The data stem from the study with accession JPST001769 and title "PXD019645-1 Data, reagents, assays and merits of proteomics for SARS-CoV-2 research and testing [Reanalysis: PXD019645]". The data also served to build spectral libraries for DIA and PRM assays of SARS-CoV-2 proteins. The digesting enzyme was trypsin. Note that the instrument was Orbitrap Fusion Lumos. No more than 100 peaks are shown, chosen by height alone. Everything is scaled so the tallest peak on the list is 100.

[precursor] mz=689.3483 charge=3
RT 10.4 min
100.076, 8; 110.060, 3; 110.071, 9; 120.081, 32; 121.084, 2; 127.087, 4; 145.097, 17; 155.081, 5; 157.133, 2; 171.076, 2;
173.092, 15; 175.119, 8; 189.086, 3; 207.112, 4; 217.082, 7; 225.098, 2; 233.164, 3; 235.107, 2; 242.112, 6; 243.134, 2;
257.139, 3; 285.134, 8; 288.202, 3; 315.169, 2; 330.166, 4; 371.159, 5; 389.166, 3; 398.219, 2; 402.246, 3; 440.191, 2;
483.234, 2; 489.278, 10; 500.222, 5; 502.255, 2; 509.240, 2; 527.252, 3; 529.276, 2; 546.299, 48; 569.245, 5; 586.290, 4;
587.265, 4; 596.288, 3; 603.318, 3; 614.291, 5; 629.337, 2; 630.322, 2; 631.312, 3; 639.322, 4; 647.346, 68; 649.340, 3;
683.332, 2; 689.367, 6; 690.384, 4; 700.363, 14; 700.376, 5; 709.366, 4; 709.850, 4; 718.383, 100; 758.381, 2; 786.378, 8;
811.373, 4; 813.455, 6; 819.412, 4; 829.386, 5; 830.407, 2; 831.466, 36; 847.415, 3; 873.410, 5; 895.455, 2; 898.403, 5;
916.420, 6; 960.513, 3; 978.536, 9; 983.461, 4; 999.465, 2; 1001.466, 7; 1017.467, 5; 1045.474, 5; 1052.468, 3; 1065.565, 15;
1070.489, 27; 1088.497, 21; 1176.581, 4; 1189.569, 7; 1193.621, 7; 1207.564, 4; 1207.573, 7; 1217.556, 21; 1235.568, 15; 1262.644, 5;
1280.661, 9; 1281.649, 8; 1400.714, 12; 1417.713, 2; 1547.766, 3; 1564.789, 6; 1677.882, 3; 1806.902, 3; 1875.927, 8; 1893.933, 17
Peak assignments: 175.119 = y(1), 288.202 = y(2), 402.246 = y(3), 489.278 = y(4), 546.299 = y(5), 647.346 = y(6), 718.383 = y(7), 831.466 = y(8), 978.536 = y(9), 1065.565 = y(10), 1193.621 = y(11), 1280.661 = y(12), 1417.713 = y(13), 709.366 = y(13)²⁺, 1564.789 = y(14), 1677.882 = y(15), 1806.902 = y(16), 1893.933 = y(17), 173.092 = b(2), 389.166 = b(4), 502.255 = b(5), 786.378 = b(7), 873.410 = b(8), 1001.466 = b(9), 1088.497 = b(10), 1235.568 = b(11), 529.276 = y(5)-NH3, 629.337 = y(6)-H2O, 630.322 = y(6)-NH3, 315.169 = y(6)-H2O²⁺, 700.376 = y(7)-H2O, 813.455 = y(8)-H2O, 960.513 = y(9)-H2O, 1262.644 = y(12)-H2O, 700.363 = y(13)-H2O²⁺, 1547.766 = y(14)-NH3, 895.455 = y(16)-NH3²⁺, 1875.927 = y(17)-H2O, 155.081 = b(2)-H2O, 242.112 = b(3)-H2O, 371.159 = b(4)-H2O, 631.312 = b(6)-H2O, 983.461 = b(9)-H2O, 1070.489 = b(10)-H2O, 1217.556 = b(11)-H2O, 145.097 = a(2), 758.381 = a(7), 1207.573 = a(11), 171.076 = internal-TS-H2O, 189.086 = internal-TS, 207.112 = internal-SF-CO, 217.082 = internal-SE, 225.098 = internal-HS, 235.107 = internal-SF, 243.134 = internal-EI, 257.139 = internal-FH-CO, 285.134 = internal-FH, 330.166 = internal-SEI, 398.219 = internal-IFH, 440.191 = internal-HSQS, 500.222 = internal-FHSQ, 110.071 = immonium H, 120.081 = immonium F, 121.084 = immonium F 13C
Plausible peptides:
- ATSEIFHSQSFLATGSNLR (prob. 0.99)
Formula: C90H140N26O30
Precursor error: +0.1 ppm
Bonds covered: 17 of 18
Measured neutral mass: 2065.023 Da
Residues the ladder does not order: A1-T2